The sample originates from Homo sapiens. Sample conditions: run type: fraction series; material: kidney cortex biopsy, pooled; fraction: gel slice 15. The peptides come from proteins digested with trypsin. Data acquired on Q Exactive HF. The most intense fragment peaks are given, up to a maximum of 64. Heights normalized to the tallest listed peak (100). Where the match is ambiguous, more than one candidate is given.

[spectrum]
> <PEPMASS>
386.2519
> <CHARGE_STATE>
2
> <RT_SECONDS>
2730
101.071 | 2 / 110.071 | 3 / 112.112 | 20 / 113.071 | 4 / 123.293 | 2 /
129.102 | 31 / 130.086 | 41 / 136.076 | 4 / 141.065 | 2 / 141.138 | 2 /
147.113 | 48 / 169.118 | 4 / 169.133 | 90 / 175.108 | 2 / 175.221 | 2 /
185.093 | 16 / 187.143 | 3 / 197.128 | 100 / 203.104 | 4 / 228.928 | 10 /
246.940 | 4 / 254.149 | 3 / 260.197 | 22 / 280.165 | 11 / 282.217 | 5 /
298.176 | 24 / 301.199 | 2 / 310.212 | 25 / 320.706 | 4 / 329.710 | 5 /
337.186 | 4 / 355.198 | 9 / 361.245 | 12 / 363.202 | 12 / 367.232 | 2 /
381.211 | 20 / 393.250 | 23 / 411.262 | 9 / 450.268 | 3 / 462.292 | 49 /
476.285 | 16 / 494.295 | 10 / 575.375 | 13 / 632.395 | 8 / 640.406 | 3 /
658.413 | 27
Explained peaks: y1 +K = 147.113, y2 +I = 260.197, y3 +T = 361.245, y4 +T = 462.292, y5 +I = 575.375, y6 +G = 632.395, b2 +[Delta:H(2)C(2)]-LG = 197.128, b3 +I = 310.212, b4 +T = 411.262, y1-H2O = 129.102, y1-NH3 = 130.086, b4-H2O = 393.250, b5-H2O = 494.295, a1 = 112.112, a2 = 169.133, a3 = 282.217, internal-TT-CO = 175.108, internal-TT-H2O = 185.093, internal-TT = 203.104
Proposed sequence: [Delta:H(2)C(2)]-LGITTIK (likely, 75%)